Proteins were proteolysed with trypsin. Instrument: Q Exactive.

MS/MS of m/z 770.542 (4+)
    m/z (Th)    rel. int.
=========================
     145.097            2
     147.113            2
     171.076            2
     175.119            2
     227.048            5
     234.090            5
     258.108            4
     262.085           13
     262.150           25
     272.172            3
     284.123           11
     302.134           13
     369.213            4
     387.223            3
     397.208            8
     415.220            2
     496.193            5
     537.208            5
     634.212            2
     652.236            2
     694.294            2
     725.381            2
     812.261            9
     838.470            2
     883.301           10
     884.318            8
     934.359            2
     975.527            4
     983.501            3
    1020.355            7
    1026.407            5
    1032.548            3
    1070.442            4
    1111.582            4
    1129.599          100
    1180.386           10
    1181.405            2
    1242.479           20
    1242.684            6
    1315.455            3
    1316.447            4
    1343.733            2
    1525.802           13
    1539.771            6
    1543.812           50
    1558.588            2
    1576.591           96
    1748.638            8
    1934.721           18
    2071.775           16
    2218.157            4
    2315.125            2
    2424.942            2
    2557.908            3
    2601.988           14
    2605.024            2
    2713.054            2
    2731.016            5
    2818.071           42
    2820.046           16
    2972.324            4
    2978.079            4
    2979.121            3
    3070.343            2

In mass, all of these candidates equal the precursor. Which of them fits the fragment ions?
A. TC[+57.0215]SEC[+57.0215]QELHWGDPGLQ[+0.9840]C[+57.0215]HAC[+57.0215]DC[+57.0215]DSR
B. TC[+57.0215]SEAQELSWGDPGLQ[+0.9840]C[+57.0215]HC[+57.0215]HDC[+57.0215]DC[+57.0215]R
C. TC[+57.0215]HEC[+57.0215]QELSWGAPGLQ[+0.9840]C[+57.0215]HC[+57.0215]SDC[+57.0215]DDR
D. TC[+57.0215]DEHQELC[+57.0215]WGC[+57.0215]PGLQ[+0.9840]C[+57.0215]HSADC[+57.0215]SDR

Candidate A.

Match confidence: high
What each peak is: 1576.59 = y13; 2818.07 = y23; 262.15 = y2; 1934.72 = y16; 2071.78 = y17; 2601.99 = y21; 262.09 = b2; 1180.39 = y9; 883.30 = y7; 812.26 = y6; 1748.64 = y15; 397.21 = PGLQ[+0.9840] internal; 1020.36 = y8; 537.21 = y4; 2731.02 = y22; 234.09 = a2; 496.19 = HWGD internal; 258.11 = QE internal; 2978.08 = y24; 1558.59 = y13-H2O; 2424.94 = y20-NH3; 2713.05 = y22-H2O; 175.12 = y1; 694.29 = PGLQ[+0.9840]C[+57.0215]H internal; 652.24 = y5